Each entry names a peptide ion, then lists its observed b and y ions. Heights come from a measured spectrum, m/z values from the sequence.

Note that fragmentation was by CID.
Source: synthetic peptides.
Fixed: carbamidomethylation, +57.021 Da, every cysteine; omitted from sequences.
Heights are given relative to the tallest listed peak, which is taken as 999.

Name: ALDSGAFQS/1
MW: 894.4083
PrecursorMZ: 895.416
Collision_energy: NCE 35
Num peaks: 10
381.177 50 y3
387.187 10 b4
444.209 20 b5
452.214 30 y4
509.235 30 y5
515.246 230 b6
596.267 110 y6
662.314 629 b7
711.294 120 y7
790.373 999 b8

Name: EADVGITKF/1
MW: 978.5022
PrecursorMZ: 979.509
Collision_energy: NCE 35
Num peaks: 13
294.181 60 y2
316.114 10 b3
395.229 290 y3
415.182 50 b4
472.204 220 b5
508.313 100 y4
565.334 350 y5
585.288 519 b6
664.403 999 y6
686.336 420 b7
779.430 270 y7
814.430 270 b8
850.467 170 y8

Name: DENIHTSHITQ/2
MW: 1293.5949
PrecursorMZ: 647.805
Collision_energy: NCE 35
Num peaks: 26
245.077 80 b2
248.124 370 y2
343.677 30 y6++
355.659 20 b6++
359.120 170 b3
361.208 40 y3
412.206 30 y7++
467.704 290 b8++
468.749 30 y8++
472.204 100 b4
498.267 70 y4
524.246 220 b9++
525.770 200 y9++
574.770 849 b10++
585.299 130 y5
590.291 999 y10++
609.263 250 b5
686.347 240 y6
710.310 130 b6
797.342 70 b7
823.406 500 y7
934.401 370 b8
936.490 80 y8
1047.485 859 b9
1050.533 40 y9
1148.533 480 b10

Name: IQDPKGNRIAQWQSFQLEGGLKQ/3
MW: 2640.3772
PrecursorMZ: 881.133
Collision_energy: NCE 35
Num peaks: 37
357.177 80 b3
388.255 10 y3
502.298 60 y5
511.791 10 b9++
547.309 20 b10++
582.325 20 b5
611.339 40 b11++
617.825 10 y11++
631.341 30 y6
704.378 30 b12++
744.425 60 y7
753.389 20 b7
768.408 70 b13++
810.412 10 y14++
811.924 40 b14++
866.954 40 y15++
872.484 40 y8
909.490 10 b8
945.005 20 y16++
949.487 110 b16++
1006.029 260 b17++
1019.552 40 y9
1022.574 30 b9
1030.537 90 y18++
1070.550 250 b18++
1093.611 20 b10
1094.585 30 y19++
1099.061 40 b19++
1106.584 100 y10
1127.572 140 b20++
1143.111 999 y20++
1184.114 310 b21++
1200.625 70 y21++
1221.670 20 b11
1234.643 30 y11
1248.161 220 b22++
1420.722 20 y12

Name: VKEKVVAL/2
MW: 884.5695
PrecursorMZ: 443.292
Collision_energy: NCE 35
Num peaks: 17
132.102 110 y1
203.139 190 y2
228.171 210 b2
243.158 30 b4++
302.207 30 y3
342.226 50 b6++
357.213 90 b3
377.745 529 b7++
393.758 410 y7++
401.276 30 y4
485.308 30 b4
529.371 100 y5
584.377 100 b5
658.413 999 y6
683.445 350 b6
754.482 390 b7
786.508 40 y7

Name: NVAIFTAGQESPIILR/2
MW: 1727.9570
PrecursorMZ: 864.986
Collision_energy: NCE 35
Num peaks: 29
285.156 80 b3
288.203 110 y2
398.240 110 b4
401.287 160 y3
514.371 20 y4
545.308 110 b5
611.424 789 y5
646.356 130 b6
666.370 30 y12++
698.456 669 y6
717.393 260 b7
722.912 90 y13++
758.430 160 y14++
774.414 100 b8
807.964 20 y15++
827.499 450 y7
902.473 180 b9
955.557 270 y8
1012.579 999 y9
1031.516 460 b10
1083.616 370 y10
1118.548 440 b11
1184.663 390 y11
1328.684 150 b13
1331.732 410 y12
1441.769 280 b14
1444.816 60 y13
1515.853 30 y14
1554.853 130 b15

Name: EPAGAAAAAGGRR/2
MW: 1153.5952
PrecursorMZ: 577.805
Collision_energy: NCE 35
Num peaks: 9
175.119 30 y1
429.239 30 y10++
445.263 10 y4
464.757 50 y11++
513.284 999 y12++
516.300 20 y5
658.374 20 y7
729.411 10 y8
980.491 40 b12

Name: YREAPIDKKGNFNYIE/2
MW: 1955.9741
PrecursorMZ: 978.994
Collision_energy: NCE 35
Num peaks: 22
320.172 20 b2
449.214 40 b3
492.743 30 y8++
520.251 100 b4
710.373 50 b12++
730.388 90 b6
767.394 120 b13++
819.412 10 y14++
845.415 999 b7
848.926 320 b14++
856.384 30 y7
897.463 110 y15++
905.468 809 b15++
984.479 30 y8
1101.605 210 b9
1112.573 450 y9
1158.627 20 b10
1227.600 40 y10
1272.670 40 b11
1419.738 40 b12
1437.737 50 y12
1508.774 20 y13